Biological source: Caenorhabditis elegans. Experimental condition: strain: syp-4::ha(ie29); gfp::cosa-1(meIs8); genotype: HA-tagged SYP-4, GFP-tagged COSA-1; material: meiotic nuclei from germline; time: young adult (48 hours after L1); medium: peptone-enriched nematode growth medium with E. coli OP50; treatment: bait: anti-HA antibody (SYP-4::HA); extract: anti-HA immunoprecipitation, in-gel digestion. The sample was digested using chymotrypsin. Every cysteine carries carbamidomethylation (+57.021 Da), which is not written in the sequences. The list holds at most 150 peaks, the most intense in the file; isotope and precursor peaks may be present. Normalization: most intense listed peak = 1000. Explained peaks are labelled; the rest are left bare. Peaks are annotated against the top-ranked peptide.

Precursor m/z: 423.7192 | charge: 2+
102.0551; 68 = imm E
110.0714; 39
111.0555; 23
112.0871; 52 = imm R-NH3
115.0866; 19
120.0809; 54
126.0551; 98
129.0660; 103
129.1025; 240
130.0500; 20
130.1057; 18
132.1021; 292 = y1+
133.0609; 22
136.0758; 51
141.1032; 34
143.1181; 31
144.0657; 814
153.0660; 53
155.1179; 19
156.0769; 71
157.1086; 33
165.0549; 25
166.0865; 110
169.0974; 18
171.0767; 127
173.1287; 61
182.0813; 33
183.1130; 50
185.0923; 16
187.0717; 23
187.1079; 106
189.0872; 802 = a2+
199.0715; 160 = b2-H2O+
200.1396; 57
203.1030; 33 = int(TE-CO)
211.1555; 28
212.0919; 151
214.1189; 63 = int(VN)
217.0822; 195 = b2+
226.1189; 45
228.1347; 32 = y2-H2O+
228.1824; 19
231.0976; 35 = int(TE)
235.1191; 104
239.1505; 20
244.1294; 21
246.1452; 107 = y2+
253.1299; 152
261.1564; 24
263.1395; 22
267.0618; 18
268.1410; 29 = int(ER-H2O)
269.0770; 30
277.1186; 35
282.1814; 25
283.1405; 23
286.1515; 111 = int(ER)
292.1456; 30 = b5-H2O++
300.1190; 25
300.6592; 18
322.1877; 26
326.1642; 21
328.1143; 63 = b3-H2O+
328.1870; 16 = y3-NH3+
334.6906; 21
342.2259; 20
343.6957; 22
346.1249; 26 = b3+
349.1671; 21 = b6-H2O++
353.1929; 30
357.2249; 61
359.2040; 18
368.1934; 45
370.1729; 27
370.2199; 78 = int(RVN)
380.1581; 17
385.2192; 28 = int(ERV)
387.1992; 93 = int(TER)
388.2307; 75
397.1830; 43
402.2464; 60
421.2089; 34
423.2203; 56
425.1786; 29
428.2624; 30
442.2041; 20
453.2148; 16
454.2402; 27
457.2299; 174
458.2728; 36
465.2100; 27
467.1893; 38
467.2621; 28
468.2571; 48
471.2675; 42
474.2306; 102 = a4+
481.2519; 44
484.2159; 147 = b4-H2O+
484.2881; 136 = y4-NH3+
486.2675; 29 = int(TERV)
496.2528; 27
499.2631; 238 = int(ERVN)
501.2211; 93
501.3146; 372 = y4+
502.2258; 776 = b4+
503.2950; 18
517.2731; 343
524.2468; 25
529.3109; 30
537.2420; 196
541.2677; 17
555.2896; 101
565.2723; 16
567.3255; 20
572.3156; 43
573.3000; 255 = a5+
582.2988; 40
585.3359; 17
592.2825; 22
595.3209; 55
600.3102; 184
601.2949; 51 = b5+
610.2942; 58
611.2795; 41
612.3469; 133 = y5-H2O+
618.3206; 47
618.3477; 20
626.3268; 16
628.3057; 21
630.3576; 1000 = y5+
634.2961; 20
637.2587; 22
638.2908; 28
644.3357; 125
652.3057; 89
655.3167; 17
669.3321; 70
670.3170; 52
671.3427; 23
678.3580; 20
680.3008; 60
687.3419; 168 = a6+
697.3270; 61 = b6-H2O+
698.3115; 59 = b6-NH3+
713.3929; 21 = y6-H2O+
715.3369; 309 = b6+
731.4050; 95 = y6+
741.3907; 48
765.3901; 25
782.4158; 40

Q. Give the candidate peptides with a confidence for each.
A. DTERVNL
Match probability: 0.98
Alternative assignments: none close

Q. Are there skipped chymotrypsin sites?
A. There are none.